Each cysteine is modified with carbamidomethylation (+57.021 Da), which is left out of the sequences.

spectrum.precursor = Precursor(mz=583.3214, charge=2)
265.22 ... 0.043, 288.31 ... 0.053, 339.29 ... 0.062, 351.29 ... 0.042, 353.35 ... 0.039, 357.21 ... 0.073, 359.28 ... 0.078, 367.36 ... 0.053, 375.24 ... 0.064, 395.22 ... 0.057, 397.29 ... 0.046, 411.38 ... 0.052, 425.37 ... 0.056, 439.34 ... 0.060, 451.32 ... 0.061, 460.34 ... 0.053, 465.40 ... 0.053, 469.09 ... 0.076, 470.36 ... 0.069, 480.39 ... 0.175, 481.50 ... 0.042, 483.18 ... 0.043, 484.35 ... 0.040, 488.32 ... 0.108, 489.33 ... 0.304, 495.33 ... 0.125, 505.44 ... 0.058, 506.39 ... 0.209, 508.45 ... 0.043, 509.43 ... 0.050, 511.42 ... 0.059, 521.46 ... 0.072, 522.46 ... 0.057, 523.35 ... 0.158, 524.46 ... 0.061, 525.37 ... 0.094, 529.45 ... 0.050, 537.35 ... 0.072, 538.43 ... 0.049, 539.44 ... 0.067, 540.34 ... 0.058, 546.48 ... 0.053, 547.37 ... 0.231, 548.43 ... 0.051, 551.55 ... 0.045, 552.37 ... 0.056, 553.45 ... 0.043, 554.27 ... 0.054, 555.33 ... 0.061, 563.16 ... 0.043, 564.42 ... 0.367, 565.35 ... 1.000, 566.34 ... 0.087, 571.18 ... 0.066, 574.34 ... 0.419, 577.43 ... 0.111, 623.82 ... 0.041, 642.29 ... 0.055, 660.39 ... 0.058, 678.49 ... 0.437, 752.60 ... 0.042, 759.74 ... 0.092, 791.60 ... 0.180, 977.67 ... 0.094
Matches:
1. STWLTAFALR - high
PTMs: none
Error: -0.8 ppm
Bond coverage: 7 of 9
Precursor neutral mass: 1164.628 Da
Peptide ends: one end was not made by the enzyme
Order taken from the database: S1-T2, L9-R10
Peaks accounted for:
| m/z | ion |
|---|---|
| 288.31 | y2 |
| 359.28 | y3 |
| 506.39 | y4 |
| 577.43 | y5 |
| 678.49 | y6 |
| 791.60 | y7 |
| 977.67 | y8 |
| 375.24 | b3 |
| 488.32 | b4 |
| 660.39 | b6 |
| 480.39 | y8-H2O++ |
| 357.21 | b3-H2O |
| 470.36 | b4-H2O |
| 460.34 | a4 |
| 489.33 | y8++ or y4-NH3 |
| 574.34 | parent-H2O++ |

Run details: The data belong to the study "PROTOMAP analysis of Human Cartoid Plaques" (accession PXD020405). Taxon: Homo sapiens. Recorded for this sample: material: carotid atherosclerotic plaque tissue; clinical group: carotid atherosclerosis; method: SDS-PAGE in-gel tryptic digest, label-free LC-MS/MS; fraction: gel band 2. Proteins were digested with trypsin. Precursors were fragmented using CID. Fragments were measured at unit resolution, so match them within 0.5 m/z.